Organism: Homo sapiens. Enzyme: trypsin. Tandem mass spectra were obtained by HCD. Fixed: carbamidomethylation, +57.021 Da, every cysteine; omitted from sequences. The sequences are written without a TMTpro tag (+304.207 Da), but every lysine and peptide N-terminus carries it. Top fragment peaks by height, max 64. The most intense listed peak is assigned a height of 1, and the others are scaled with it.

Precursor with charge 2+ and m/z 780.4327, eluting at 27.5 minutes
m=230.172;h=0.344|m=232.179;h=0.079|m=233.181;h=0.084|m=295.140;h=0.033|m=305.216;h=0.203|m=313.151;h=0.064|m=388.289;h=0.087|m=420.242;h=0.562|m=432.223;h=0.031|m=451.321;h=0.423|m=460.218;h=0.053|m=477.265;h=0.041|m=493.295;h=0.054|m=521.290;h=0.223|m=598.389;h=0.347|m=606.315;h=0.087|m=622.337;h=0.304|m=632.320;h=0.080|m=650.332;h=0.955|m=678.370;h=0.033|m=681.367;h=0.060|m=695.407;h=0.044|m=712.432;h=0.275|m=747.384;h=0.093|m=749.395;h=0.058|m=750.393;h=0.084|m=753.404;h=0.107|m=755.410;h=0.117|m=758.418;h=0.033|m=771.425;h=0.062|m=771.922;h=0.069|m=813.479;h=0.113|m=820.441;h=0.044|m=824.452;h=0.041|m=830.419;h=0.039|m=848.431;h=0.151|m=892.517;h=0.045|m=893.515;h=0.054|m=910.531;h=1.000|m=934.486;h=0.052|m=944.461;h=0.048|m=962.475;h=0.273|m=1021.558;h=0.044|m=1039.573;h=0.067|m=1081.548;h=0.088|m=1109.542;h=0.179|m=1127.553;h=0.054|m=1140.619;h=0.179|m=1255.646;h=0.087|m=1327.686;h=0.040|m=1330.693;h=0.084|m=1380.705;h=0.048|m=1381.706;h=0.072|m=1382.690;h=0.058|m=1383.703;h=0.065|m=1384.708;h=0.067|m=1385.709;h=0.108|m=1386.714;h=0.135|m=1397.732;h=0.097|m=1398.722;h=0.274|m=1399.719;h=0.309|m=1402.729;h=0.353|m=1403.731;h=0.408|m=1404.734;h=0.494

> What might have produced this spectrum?
1. DTEPTNFK, high

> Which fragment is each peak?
{"y1 +K": 451.321, "y2 +F": 598.389, "y3 +N": 712.432, "y4 +T": 813.479, "y5 +P": 910.531, "y6 +E": 1039.573, "y7 +T": 1140.619, "b1 +D": 420.242, "b2 +T": 521.290, "b3 +E": 650.332, "b4 +P": 747.384, "b5 +T": 848.431, "b6 +N": 962.475, "b7 +F": 1109.542, "y3-NH3": 695.407, "y5-H2O": 892.517, "y6-H2O": 1021.558, "b3-H2O": 632.320, "b5-H2O": 830.419, "b6-H2O": 944.461, "a2": 493.295, "a3": 622.337, "a5": 820.441, "a6": 934.486, "a7": 1081.548, "p-H2O^2": 771.425, "p-NH3^2": 771.922, "int(PTN-H2O)": 295.140, "int(PTN)": 313.151, "int(PTNF)": 460.218, "intact tag": 305.216}

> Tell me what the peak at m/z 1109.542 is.
m/z 1109.542 represents b7, namely the first 7 residues (DTEPTNF), charge 1+.

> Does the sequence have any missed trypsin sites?
There are none.

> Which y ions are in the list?
y1, y2, y3, y4, y5, y6 and y7.

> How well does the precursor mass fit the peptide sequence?
The calculated value is m/z 780.4317, and the resulting error is +1.3 ppm.